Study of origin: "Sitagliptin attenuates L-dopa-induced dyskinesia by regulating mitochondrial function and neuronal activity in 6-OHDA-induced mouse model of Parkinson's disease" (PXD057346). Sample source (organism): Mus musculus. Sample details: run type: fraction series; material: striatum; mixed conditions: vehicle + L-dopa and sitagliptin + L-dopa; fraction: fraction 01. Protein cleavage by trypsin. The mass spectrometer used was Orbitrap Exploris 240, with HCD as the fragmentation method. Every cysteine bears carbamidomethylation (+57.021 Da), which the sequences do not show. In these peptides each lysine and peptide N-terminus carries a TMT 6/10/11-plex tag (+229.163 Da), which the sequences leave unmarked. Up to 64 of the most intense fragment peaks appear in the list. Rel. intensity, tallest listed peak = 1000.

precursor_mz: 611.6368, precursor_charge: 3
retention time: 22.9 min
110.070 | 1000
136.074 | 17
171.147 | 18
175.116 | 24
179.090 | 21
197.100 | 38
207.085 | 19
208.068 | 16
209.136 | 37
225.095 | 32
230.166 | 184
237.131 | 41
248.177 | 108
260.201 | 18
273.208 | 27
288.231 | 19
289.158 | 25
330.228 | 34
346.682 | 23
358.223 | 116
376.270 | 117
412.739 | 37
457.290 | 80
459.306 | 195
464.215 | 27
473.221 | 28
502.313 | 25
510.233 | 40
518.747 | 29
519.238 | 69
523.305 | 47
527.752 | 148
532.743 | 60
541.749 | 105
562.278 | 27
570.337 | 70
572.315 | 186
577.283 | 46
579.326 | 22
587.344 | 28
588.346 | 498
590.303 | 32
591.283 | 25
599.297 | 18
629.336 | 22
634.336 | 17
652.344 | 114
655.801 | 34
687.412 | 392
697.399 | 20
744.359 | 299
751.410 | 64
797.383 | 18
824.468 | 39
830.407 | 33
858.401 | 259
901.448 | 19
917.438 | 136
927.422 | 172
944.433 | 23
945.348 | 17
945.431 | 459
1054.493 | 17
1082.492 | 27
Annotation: 376.270 y1, 523.305 y2, 652.344 y3, 751.410 y4, 358.223 b1, 457.290 b2, 572.315 b3, 629.336 b4, 744.359 b5, 858.401 b6, 945.431 b7, 1082.492 b8, 541.749 b8 2+, 591.283 b9 2+, 655.801 b10 2+, 459.306 y2-CH4SO, 588.346 y3-CH4SO, 634.336 y3-H2O, 687.412 y4-CH4SO, 824.468 y5-CH4SO, 927.422 b7-H2O, 532.743 b8-H2O 2+, 330.228 a1, 830.407 a6, 917.438 a7, 1054.493 a8, 590.303 precursor-CH4SO 3+, 197.100 internal SH-CO, 207.085 internal SH-H2O, 209.136 internal HV-CO, 225.095 internal SH, 237.131 internal HV, 110.070 H immonium, 230.166 cleaved tag
Ranking:
* QVDGDNSHVEM[+15.9949]K: 0.99
PTMs: oxidation on M11; Chemical formula: C70[13C]8H127N19[15N]2O27S; Calculated monoisotopic mass: 1831.9140 Da; Bond coverage: 11 of 11; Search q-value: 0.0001; Source protein: Transferrin receptor protein 1 (Tfrc, Q62351); Organism: Mus musculus